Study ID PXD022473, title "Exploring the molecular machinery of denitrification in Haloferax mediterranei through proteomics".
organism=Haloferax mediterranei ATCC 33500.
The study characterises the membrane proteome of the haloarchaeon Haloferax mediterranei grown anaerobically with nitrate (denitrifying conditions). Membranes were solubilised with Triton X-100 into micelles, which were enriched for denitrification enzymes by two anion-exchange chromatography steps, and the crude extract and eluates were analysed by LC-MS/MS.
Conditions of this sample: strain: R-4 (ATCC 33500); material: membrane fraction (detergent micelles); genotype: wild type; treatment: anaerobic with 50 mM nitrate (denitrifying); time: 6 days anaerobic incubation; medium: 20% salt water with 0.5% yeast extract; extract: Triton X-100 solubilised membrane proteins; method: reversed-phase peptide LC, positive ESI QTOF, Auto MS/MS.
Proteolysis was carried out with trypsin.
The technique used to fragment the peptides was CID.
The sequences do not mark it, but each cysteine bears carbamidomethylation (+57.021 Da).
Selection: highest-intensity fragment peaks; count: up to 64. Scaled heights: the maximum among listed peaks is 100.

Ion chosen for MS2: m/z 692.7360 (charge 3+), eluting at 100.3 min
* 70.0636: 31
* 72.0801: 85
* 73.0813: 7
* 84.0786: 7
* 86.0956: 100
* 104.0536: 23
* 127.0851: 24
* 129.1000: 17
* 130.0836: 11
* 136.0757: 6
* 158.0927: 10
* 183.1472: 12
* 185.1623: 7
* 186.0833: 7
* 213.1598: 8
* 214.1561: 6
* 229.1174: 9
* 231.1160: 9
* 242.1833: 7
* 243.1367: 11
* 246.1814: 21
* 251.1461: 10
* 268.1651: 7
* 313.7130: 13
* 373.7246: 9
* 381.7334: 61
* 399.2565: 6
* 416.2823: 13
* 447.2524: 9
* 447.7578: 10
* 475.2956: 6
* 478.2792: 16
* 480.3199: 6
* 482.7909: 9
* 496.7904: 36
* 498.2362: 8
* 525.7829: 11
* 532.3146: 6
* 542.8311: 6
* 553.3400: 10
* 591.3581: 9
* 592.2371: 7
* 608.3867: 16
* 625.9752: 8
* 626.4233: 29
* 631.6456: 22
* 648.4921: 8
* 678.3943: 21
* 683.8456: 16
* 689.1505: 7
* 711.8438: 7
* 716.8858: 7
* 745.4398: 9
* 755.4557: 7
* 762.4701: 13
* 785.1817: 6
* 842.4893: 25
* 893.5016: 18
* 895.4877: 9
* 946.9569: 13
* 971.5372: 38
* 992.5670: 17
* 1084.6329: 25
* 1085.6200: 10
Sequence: HLQVLK(+43.01)MVIESEPIGIVK, 90%
Modified residues: carbamylation on K6 | Chemical formula: C94H162N24O26S | Calculated mass: 2075.1813 Da | Bond coverage: 12 of 17 | From protein: Transcriptional regulator (HFX_1141, I3R3P7) | Species: Haloferax mediterranei | Observed mass: 2075.186 Da
Matched peaks: {"70.0636": "immonium P", "72.0801": "immonium V", "86.0956": "immonium L/I", "104.0536": "immonium M", "185.1623": "int(VL-CO)", "213.1598": "int(VL)", "231.1160": "int(MV)", "246.1814": "y_2", "251.1461": "b_2", "268.1651": "int(PIG)", "313.7130": "y_6 2+", "381.7334": "b_6 2+", "399.2565": "y_4-NH3", "416.2823": "y_4", "447.2524": "b_7 2+", "478.2792": "b_4", "480.3199": "int(PIGIV)", "496.7904": "b_8 2+", "553.3400": "b_9 2+", "591.3581": "b_5", "626.4233": "y_6", "716.8858": "b_12-H2O 2+", "745.4398": "b_6-NH3", "755.4557": "y_7", "762.4701": "b_6", "842.4893": "y_8", "893.5016": "b_7", "971.5372": "y_9", "992.5670": "b_8", "1084.6329": "y_10"}